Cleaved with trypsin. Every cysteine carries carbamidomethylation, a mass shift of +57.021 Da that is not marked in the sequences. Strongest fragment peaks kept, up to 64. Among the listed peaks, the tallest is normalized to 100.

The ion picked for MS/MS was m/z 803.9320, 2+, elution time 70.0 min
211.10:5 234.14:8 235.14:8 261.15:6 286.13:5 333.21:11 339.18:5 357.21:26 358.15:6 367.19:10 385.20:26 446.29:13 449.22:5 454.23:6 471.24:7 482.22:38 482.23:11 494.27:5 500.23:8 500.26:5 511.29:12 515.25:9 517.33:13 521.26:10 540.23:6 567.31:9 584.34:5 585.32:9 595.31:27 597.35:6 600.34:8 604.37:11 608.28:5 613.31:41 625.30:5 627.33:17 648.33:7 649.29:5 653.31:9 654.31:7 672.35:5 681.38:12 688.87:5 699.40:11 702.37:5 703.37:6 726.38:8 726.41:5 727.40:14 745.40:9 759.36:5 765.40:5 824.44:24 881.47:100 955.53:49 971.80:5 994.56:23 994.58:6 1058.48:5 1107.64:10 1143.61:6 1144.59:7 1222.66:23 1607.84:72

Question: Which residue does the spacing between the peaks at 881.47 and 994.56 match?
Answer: Gap of 113.09 observed, consistent with residue mass 113.08 for leucine or isoleucine (L/I).

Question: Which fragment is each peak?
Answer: 211.10 = b2-18; 234.14 = y2; 286.13 = b3; 333.21 = y3; 357.21 = a4; 367.19 = b4-18; 385.20 = b4; 446.29 = y4; 482.23 = b5-18; 500.23 = b5; 517.33 = y5; 585.32 = a6; 595.31 = b6-18; 604.37 = y6; 613.31 = b6; 681.38 = y14-17^2+; 726.41 = b7; 765.40 = b8-18; 824.44 = y8; 881.47 = y9; 994.56 = y10; 1107.64 = y11; 1222.66 = y12

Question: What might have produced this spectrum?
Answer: EVGVDLIGGYSALVSK
Reliability: 99%

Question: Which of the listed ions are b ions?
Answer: b3, b4, b5, b6 and b7.